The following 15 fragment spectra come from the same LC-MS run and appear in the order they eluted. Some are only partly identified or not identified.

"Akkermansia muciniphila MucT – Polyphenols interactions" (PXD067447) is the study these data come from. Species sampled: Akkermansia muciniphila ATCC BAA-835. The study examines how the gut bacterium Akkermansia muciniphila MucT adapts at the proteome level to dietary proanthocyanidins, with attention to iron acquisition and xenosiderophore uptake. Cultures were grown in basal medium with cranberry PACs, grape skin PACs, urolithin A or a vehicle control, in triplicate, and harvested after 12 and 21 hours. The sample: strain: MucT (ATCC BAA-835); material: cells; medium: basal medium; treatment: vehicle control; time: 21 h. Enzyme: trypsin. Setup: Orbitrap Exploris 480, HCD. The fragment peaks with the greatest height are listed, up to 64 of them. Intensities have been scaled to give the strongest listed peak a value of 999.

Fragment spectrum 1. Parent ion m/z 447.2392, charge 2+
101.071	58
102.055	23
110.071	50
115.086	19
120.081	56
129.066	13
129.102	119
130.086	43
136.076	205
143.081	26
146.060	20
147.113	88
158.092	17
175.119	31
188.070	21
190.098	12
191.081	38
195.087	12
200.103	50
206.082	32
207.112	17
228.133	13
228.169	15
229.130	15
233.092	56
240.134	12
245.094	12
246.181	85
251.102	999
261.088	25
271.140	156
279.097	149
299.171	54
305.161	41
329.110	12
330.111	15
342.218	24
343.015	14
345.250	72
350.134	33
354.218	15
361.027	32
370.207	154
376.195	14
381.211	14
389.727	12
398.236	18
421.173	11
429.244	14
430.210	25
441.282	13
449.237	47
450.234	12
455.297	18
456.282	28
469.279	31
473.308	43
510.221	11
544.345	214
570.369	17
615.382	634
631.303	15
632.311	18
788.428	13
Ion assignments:
| m/z | ion |
|---|---|
| 101.071 | imm(Q) |
| 115.086 | AA-CO internal |
| 129.102 | y1-H2O+ |
| 130.086 | y1-NH3+ |
| 136.076 | imm(Y) |
| 143.081 | AA internal |
| 147.113 | y1+ |
| 200.103 | AQ internal |
| 228.133 | QV internal |
| 228.169 | y2-H2O+ |
| 246.181 | y2+ |
| 251.102 | a2+ |
| 261.088 | b2-H2O+ |
| 271.140 | AAQ internal |
| 279.097 | b2+ |
| 299.171 | AQV internal |
| 345.250 | y3+ |
| 350.134 | b3+ |
| 370.207 | AAQV internal |
| 381.211 | y7-NH3++ |
| 389.727 | y7++ |
| 421.173 | b4+ |
| 455.297 | y4-H2O+ |
| 456.282 | y4-NH3+ |
| 473.308 | y4+ |
| 544.345 | y5+ |
| 615.382 | y6+ |
Top candidate: DYAAQVVK
ID confidence: firm

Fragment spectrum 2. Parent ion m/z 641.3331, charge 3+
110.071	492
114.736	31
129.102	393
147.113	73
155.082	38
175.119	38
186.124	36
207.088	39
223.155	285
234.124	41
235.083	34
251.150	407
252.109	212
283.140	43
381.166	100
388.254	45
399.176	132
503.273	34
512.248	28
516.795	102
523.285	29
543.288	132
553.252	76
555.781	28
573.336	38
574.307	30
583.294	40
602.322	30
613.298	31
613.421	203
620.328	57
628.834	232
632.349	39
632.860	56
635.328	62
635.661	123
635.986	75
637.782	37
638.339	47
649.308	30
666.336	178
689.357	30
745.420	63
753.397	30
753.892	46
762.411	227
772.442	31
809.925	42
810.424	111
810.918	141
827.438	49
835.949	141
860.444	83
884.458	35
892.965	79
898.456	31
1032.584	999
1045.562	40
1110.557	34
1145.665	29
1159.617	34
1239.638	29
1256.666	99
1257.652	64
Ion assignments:
| m/z | ion |
|---|---|
| 110.071 | imm(H) |
| 129.102 | y1-H2O+ |
| 147.113 | y1+ |
| 155.082 | PG internal |
| 186.124 | GK internal |
| 235.083 | b2-NH3+ |
| 252.109 | b2+ |
| 381.166 | b3-H2O+ |
| 388.254 | y3+ |
| 399.176 | b3+ |
| 512.248 | PNGKD internal |
| 523.285 | y9++ |
| 553.252 | b5+ |
| 628.834 | y11++ |
| 635.328 | precursor-H2O+++ |
| 635.661 | precursor-NH3+++ |
| 638.339 | a6+ |
| 649.308 | b6-NH3+ |
| 666.336 | b6+ |
| 745.420 | y6+ |
| 753.892 | y14-NH3++ |
| 762.411 | y14++ |
| 827.438 | y15-NH3++ |
| 835.949 | y15++ |
| 860.444 | y7+ |
| 884.458 | y16-NH3++ |
| 892.965 | y16++ |
| 1045.562 | y9+ |
| 1159.617 | y10+ |
| 1239.638 | y11-NH3+ |
| 1256.666 | y11+ |
Top candidate: HNFPGLPNGKDNKDQLK
ID confidence: firm

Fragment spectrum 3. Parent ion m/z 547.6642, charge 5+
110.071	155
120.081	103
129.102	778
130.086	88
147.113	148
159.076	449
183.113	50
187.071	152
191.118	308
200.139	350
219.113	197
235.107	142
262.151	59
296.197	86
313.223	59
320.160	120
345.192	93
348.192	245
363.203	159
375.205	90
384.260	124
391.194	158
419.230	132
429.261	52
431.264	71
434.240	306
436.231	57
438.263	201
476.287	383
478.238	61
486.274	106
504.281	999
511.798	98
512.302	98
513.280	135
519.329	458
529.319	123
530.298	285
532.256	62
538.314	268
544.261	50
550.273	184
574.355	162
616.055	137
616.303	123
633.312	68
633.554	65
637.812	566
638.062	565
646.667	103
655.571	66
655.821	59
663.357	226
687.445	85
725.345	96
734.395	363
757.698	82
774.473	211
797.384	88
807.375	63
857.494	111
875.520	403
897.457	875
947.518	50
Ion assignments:
| m/z | ion |
|---|---|
| 110.071 | imm(H) |
| 129.102 | y1-H2O+ |
| 130.086 | y1-NH3+ |
| 147.113 | y1+ |
| 159.076 | a2+ |
| 187.071 | b2+ |
| 375.205 | y3+ |
| 436.231 | b12+++ |
| 478.238 | y8++ |
| 544.261 | precursor-NH3^5 |
| 807.375 | y14++ |
Top candidate: DASGYRTEKLGKDGWDVSHQEPMK
ID confidence: good

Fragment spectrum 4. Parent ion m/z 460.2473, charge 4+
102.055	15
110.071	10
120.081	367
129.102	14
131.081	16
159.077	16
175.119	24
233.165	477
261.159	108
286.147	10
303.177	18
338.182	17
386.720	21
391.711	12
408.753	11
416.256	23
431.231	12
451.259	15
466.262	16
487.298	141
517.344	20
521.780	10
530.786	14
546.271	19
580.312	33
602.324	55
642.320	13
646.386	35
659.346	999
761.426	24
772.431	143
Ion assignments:
| m/z | ion |
|---|---|
| 102.055 | imm(E) |
| 110.071 | imm(H) |
| 129.102 | y1-H2O+ |
| 338.182 | b3+ |
| 408.753 | y7++ |
| 451.259 | b4+ |
| 466.262 | y8++ |
| 517.344 | y4+ |
| 521.780 | y9-H2O++ |
| 530.786 | y9++ |
| 580.312 | b5+ |
| 646.386 | y5+ |
| 659.346 | b6-H2O+ |
Top candidate: SLHIEPTEDAVETLRK
ID confidence: firm

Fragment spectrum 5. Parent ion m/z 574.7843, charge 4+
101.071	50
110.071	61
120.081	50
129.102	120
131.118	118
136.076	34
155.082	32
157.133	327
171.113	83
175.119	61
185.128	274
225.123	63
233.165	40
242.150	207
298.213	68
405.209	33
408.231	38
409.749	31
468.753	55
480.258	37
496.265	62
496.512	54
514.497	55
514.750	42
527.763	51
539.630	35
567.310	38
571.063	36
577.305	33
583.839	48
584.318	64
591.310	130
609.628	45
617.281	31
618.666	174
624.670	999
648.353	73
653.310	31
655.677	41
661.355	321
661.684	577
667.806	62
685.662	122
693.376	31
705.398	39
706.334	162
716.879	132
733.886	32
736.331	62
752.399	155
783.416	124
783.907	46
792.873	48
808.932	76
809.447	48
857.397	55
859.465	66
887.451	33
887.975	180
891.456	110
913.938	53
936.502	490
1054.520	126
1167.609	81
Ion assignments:
| m/z | ion |
|---|---|
| 110.071 | imm(H) |
| 120.081 | imm(F) |
| 171.113 | b2+ |
| 175.119 | y1+ |
| 242.150 | b3+ |
| 514.497 | y18++++ |
| 514.750 | y18++++ isotope |
| 609.628 | y16+++ |
| 617.281 | y11++ |
| 653.310 | y17+++ |
| 667.806 | y12++ |
| 685.662 | y18+++ |
| 736.331 | y13++ |
| 792.873 | y14++ |
| 857.397 | y15++ |
| 913.938 | y16++ |
Top candidate: LGAPMIELHTGCFANHSGRER
ID confidence: firm
Looks chimeric with: ALIQPGTLAHKLYGKDSVTER (4+, m/z 575.07): b2+ 185.128, b3+ 298.213, y3+ 405.209, y5+ 591.310, y6+ 706.334, y8+ 891.456, y9+ 1054.520

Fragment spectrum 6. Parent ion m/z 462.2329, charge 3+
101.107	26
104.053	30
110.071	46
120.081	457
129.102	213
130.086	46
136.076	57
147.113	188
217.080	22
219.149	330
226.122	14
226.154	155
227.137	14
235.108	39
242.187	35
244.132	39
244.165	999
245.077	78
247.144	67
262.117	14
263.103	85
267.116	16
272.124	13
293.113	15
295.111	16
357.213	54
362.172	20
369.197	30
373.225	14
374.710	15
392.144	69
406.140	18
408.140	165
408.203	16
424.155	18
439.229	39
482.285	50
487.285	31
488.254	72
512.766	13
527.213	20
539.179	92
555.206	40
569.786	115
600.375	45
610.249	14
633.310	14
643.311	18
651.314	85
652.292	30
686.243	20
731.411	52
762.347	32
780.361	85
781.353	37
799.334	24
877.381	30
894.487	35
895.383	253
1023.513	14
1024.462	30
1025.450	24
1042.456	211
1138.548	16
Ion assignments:
| m/z | ion |
|---|---|
| 101.107 | imm(K) |
| 104.053 | imm(M) |
| 120.081 | imm(F) |
| 129.102 | y1-H2O+ |
| 130.086 | y1-NH3+ |
| 136.076 | imm(Y) |
| 147.113 | y1+ |
| 217.080 | DE-CO internal |
| 219.149 | a2+ |
| 226.154 | y2-H2O+ |
| 227.137 | y2-NH3+ |
| 235.108 | FD-CO internal |
| 242.187 | LK internal |
| 244.132 | KD internal |
| 244.165 | y2+ |
| 245.077 | DE internal |
| 247.144 | b2+ |
| 263.103 | FD internal |
| 267.116 | YM-CO internal |
| 293.113 | EY internal |
| 295.111 | YM internal |
| 357.213 | LKD internal |
| 362.172 | b3+ |
| 373.225 | MLK internal |
| 392.144 | FDE internal |
| 406.140 | EYM-H2O internal |
| 408.140 | DEY internal |
| 424.155 | EYM internal |
| 439.229 | y7-NH3++ |
| 487.285 | y4+ |
| 488.254 | MLKD internal |
| 539.179 | DEYM internal |
| 555.206 | FDEY internal |
| 569.786 | y9++ |
| 600.375 | y5+ |
| 643.311 | y10++ |
| 731.411 | y6+ |
| 894.487 | y7+ |
| 1023.513 | y8+ |
| 1138.548 | y9+ |
Top candidate: VFDEYMLKDPK
ID confidence: firm

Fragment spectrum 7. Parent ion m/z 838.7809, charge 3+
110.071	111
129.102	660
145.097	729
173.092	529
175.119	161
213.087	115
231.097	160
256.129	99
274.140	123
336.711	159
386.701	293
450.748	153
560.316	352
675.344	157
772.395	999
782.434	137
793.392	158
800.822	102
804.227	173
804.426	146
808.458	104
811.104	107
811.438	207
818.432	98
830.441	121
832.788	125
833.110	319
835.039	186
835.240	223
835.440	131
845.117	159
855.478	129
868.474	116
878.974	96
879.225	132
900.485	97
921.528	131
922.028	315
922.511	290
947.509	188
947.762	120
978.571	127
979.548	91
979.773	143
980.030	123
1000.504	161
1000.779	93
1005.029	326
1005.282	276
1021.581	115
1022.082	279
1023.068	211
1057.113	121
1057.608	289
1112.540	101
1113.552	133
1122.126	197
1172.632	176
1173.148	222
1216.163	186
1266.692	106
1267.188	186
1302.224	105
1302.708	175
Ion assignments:
| m/z | ion |
|---|---|
| 110.071 | imm(H) |
| 175.119 | y1+ |
| 336.711 | y5++ |
| 830.441 | y14++ |
| 832.788 | precursor-H2O+++ |
| 833.110 | precursor-NH3+++ |
| 855.478 | b8+ |
Top candidate: GRVQVALMPHSVYTTSDEVLRR
ID confidence: tentative

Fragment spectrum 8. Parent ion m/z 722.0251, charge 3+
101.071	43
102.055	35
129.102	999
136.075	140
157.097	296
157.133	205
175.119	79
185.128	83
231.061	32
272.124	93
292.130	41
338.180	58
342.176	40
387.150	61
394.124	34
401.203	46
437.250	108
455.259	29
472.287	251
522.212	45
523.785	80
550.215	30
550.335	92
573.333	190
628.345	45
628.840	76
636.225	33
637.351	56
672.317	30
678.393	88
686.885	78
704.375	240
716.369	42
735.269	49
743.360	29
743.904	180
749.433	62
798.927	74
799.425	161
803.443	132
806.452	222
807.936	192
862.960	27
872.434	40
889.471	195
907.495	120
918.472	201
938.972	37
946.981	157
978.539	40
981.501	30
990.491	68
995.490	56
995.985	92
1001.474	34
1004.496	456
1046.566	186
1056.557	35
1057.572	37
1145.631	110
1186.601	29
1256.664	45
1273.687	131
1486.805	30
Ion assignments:
| m/z | ion |
|---|---|
| 101.071 | imm(Q) |
| 129.102 | a2+ |
| 136.075 | imm(Y) |
| 157.097 | b2+ |
| 175.119 | y1+ |
| 231.061 | DD internal |
| 272.124 | b3+ |
| 292.130 | YQ internal |
| 342.176 | QNV internal |
| 387.150 | b4+ |
| 394.124 | DDY internal |
| 455.259 | y4-NH3+ |
| 472.287 | y4+ |
| 523.785 | y9++ |
| 550.215 | b5+ |
| 573.333 | y5+ |
| 628.345 | y11-H2O++ |
| 628.840 | y11-NH3++ |
| 637.351 | y11++ |
| 672.317 | b12-H2O++ |
| 686.885 | y12++ |
| 704.375 | y6+ |
| 743.904 | y13++ |
| 798.927 | y14-H2O++ |
| 799.425 | y14-NH3++ |
| 803.443 | y7+ |
| 807.936 | y14++ |
| 889.471 | y15++ |
| 918.472 | y8+ |
| 946.981 | y16++ |
| 995.490 | b18++ |
| 995.985 | y17-NH3++ |
| 1004.496 | y17++ |
| 1046.566 | y9+ |
| 1145.631 | y10+ |
| 1256.664 | y11-NH3+ |
| 1273.687 | y11+ |
| 1486.805 | y13+ |
Top candidate: GVDDYQNVQVKDVMTPLSR
ID confidence: good
Looks chimeric with: AIDTLKLEGDEATGAQIVYR (3+, m/z 721.71): b2+ 185.128, y2+ 338.180, b4+ 401.203, y3+ 437.250, y4+ 550.335, y5+ 678.393, y6+ 749.433, y7+ 806.452, y8+ 907.495, y9+ 978.539, b10+ 1056.557

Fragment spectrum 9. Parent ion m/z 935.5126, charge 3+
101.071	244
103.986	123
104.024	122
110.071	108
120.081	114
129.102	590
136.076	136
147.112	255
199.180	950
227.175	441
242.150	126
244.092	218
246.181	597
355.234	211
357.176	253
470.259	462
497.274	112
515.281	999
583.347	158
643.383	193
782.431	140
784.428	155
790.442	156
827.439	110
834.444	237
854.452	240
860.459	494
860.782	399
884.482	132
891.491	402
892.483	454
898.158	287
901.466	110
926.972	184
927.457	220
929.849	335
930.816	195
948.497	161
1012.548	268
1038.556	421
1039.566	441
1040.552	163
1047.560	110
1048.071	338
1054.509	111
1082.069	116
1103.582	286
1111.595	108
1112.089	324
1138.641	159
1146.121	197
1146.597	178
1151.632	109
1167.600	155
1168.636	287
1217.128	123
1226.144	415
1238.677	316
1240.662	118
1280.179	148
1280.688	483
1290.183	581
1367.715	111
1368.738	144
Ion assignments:
| m/z | ion |
|---|---|
| 101.071 | imm(Q) |
| 120.081 | imm(F) |
| 129.102 | y1-H2O+ |
| 147.112 | y1+ |
| 199.180 | a2+ |
| 227.175 | b2+ |
| 242.150 | IQ internal |
| 244.092 | QD internal |
| 246.181 | y2+ |
| 355.234 | b3+ |
| 357.176 | IQD internal |
| 470.259 | b4+ |
| 497.274 | y5-H2O+ |
| 515.281 | y5+ |
| 583.347 | b5+ |
| 643.383 | y6+ |
| 782.431 | b7+ |
| 790.442 | y7+ |
| 827.439 | b15++ |
| 891.491 | y8+ |
| 929.849 | precursor-NH3+++ |
| 948.497 | b17-H2O++ |
| 1038.556 | y9+ |
| 1039.566 | y9+ isotope |
| 1047.560 | y19++ |
| 1111.595 | y20++ |
| 1138.641 | b10+ |
| 1151.632 | y10+ |
| 1217.128 | y22-NH3++ |
| 1238.677 | y11+ |
| 1280.179 | b23++ |
| 1280.688 | y23-H2O++ |
| 1367.715 | y12+ |
Top candidate: IIQDLQAKIDGNKESLFTFKPGDVK
ID confidence: firm

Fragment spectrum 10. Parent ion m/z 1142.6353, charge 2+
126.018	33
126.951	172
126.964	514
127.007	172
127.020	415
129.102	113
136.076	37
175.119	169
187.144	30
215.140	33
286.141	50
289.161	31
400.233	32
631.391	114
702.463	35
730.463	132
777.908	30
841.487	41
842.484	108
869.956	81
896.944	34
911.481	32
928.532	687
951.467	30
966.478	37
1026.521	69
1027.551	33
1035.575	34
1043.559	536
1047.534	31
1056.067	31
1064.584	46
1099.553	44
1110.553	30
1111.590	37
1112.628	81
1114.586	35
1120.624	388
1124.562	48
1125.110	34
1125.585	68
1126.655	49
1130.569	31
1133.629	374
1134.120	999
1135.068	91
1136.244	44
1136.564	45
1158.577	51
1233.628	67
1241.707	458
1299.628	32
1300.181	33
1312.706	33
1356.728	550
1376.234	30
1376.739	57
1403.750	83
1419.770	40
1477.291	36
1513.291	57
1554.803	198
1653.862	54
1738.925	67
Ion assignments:
| m/z | ion |
|---|---|
| 175.119 | y1+ |
| 187.144 | a2+ |
| 215.140 | b2+ |
| 289.161 | y2+ |
| 631.391 | b5+ |
| 702.463 | a6+ |
| 730.463 | b6+ |
| 777.908 | y13++ |
| 928.532 | y8+ |
| 1026.521 | y9-NH3+ |
| 1035.575 | y17++ |
| 1043.559 | y9+ |
| 1133.629 | precursor-H2O++ |
| 1134.120 | precursor-NH3++ |
| 1158.577 | y10+ |
| 1241.707 | b10+ |
| 1356.728 | b11+ |
| 1554.803 | y13+ |
| 1653.862 | y14+ |
Top candidate: TILFRVPWIDDQGKVQVNR
ID confidence: good

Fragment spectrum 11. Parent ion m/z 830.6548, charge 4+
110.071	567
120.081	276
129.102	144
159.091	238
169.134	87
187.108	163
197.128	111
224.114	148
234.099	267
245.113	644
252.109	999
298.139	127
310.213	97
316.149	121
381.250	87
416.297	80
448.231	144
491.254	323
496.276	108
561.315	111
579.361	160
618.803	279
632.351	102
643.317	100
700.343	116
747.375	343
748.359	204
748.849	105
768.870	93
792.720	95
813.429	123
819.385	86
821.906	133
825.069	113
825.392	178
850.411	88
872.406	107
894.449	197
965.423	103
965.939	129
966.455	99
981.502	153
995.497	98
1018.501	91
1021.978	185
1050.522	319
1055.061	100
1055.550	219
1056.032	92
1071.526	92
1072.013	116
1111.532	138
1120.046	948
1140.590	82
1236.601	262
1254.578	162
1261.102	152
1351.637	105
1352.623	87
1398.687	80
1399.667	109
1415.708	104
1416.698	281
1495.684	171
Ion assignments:
| m/z | ion |
|---|---|
| 110.071 | imm(H) |
| 120.081 | imm(F) |
| 129.102 | y1-H2O+ |
| 187.108 | a2+ |
| 298.139 | b3-H2O+ |
| 316.149 | b3+ |
| 448.231 | y8-NH3++ |
| 700.343 | y6+ |
| 813.429 | y7+ |
| 1140.590 | y10+ |
| 1351.637 | y25-H2O++ |
| 1415.708 | b27-H2O++ |
Top candidate: DVTLGNTVNNEQCFSSGVKEGEVVIIDGMHK
ID confidence: tentative

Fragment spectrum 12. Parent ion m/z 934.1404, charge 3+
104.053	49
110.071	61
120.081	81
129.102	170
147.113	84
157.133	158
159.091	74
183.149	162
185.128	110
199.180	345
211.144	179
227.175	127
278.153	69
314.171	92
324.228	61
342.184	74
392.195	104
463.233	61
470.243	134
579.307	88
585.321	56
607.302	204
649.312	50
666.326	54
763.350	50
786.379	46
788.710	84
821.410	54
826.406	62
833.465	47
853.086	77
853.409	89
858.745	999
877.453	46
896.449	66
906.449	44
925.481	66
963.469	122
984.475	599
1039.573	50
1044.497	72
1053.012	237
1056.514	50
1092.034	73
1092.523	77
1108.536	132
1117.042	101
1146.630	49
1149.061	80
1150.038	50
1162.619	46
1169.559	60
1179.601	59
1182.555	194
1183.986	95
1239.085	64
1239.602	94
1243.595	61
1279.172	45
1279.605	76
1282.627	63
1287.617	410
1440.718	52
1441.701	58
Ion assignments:
| m/z | ion |
|---|---|
| 104.053 | imm(M) |
| 110.071 | imm(H) |
| 120.081 | imm(F) |
| 129.102 | y1-H2O+ |
| 147.113 | y1+ |
| 157.133 | AL-CO internal |
| 159.091 | imm(W) |
| 183.149 | LP-CO internal |
| 185.128 | AL internal |
| 199.180 | a2+ |
| 211.144 | LP internal |
| 227.175 | b2+ |
| 278.153 | y2+ |
| 324.228 | b3+ |
| 342.184 | PLM internal |
| 392.195 | y3+ |
| 463.233 | y4+ |
| 470.243 | PLMQ internal |
| 607.302 | PLMQH internal |
| 649.312 | y5+ |
| 763.350 | y6+ |
| 786.379 | y13++ |
| 833.465 | b7+ |
| 858.745 | y22+++ |
| 896.449 | y23+++ |
| 925.481 | b16-H2O++ |
| 984.475 | y17++ |
| 1044.497 | y18-NH3++ |
| 1053.012 | y18++ |
| 1117.042 | y19++ |
| 1182.555 | y20++ |
| 1239.085 | y21++ |
| 1243.595 | y10+ |
| 1287.617 | y22++ |
Top candidate: LLPLMQHPALDRGDFYGLNWANMK
ID confidence: firm

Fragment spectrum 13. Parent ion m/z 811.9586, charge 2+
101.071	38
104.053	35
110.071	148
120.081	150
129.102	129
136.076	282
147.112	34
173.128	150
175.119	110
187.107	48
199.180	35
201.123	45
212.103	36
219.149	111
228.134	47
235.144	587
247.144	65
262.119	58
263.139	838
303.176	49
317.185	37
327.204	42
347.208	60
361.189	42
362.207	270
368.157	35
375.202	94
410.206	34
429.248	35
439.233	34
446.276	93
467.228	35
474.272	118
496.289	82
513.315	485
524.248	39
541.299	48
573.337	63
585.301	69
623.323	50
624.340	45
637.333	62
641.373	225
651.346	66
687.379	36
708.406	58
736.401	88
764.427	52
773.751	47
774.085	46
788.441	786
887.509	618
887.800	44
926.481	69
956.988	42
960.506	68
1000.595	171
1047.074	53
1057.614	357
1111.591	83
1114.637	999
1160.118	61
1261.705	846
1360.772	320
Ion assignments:
| m/z | ion |
|---|---|
| 101.071 | imm(Q) |
| 120.081 | imm(F) |
| 136.076 | imm(Y) |
| 175.119 | y1+ |
| 219.149 | VF-CO internal |
| 228.134 | GGL internal |
| 235.144 | a2+ |
| 247.144 | VF internal |
| 262.119 | FGG internal |
| 263.139 | b2+ |
| 303.176 | y2+ |
| 327.204 | GGLV internal |
| 361.189 | VFGG internal |
| 362.207 | b3+ |
| 375.202 | VFQ internal |
| 496.289 | y4-NH3+ |
| 513.315 | y4+ |
| 623.323 | b6+ |
| 624.340 | y5-NH3+ |
| 641.373 | y5+ |
| 708.406 | a7+ |
| 736.401 | b7+ |
| 788.441 | y6+ |
| 887.509 | y7+ |
| 1000.595 | y8+ |
| 1057.614 | y9+ |
| 1114.637 | y10+ |
| 1261.705 | y11+ |
| 1360.772 | y12+ |
Top candidate: YVVFGGLVFQPIQR
ID confidence: firm

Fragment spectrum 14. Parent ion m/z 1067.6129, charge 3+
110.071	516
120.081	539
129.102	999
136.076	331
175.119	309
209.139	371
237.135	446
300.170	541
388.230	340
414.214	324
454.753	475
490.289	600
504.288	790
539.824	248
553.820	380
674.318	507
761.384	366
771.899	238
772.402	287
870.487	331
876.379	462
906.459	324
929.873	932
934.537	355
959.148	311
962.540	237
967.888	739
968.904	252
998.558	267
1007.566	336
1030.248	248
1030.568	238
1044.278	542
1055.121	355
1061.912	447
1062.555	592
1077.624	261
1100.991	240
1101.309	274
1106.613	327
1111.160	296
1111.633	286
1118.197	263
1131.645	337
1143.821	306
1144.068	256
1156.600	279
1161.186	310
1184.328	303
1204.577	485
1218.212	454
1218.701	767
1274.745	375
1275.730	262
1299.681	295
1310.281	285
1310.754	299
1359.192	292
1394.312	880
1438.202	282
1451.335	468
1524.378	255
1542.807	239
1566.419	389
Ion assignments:
| m/z | ion |
|---|---|
| 175.119 | y1+ |
| 300.170 | b2+ |
| 414.214 | b3+ |
| 929.873 | y26+++ |
| 967.888 | y27+++ |
| 1111.160 | y20++ |
| 1218.212 | y22++ |
| 1274.745 | y23++ |
| 1310.281 | y24++ |
| 1394.312 | y26++ |
| 1451.335 | y27++ |
Top candidate: LWNPAALDVLLKKNEPLLLDVTDRAGVAR
ID confidence: good

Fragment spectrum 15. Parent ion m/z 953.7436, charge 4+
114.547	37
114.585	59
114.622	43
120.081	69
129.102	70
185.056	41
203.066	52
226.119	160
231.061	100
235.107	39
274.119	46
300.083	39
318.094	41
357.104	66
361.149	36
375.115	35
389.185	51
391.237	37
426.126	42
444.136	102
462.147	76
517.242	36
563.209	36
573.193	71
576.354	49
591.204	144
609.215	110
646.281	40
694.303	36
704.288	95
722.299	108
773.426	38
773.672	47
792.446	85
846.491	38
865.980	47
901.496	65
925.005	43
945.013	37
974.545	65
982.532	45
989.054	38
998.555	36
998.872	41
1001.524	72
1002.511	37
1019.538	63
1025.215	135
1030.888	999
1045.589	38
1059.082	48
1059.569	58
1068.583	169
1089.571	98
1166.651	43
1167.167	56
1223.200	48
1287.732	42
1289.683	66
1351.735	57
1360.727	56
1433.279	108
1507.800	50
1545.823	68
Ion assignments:
| m/z | ion |
|---|---|
| 120.081 | imm(F) |
| 129.102 | y1-H2O+ |
| 203.066 | a2+ |
| 226.119 | PQ internal |
| 231.061 | b2+ |
| 235.107 | SF internal |
| 300.083 | b3-H2O+ |
| 318.094 | b3+ |
| 357.104 | b4-H2O+ |
| 375.115 | b4+ |
| 389.185 | PQY internal |
| 391.237 | y3+ |
| 444.136 | b5-H2O+ |
| 462.147 | b5+ |
| 517.242 | PQYQ internal |
| 576.354 | y5+ |
| 591.204 | b6-H2O+ |
| 609.215 | b6+ |
| 646.281 | PQYQE internal |
| 694.303 | a7+ |
| 704.288 | b7-H2O+ |
| 722.299 | b7+ |
| 846.491 | y8+ |
| 901.496 | y24+++ |
| 925.005 | y17++ |
| 974.545 | y9+ |
| 989.054 | y18++ |
| 998.555 | y26+++ |
| 1030.888 | y27+++ |
| 1045.589 | y19++ |
| 1068.583 | y28+++ |
| 1089.571 | y10+ |
| 1166.651 | y21++ |
| 1223.200 | y22++ |
| 1287.732 | y23++ |
| 1289.683 | y12+ |
| 1351.735 | y24++ |
| 1360.727 | y13+ |
| 1433.279 | y25++ |
| 1507.800 | y14+ |
| 1545.823 | y27++ |
Top candidate: DDSGSFLPQYQELEIIKKNVFASIDQNGVGKLMK
ID confidence: firm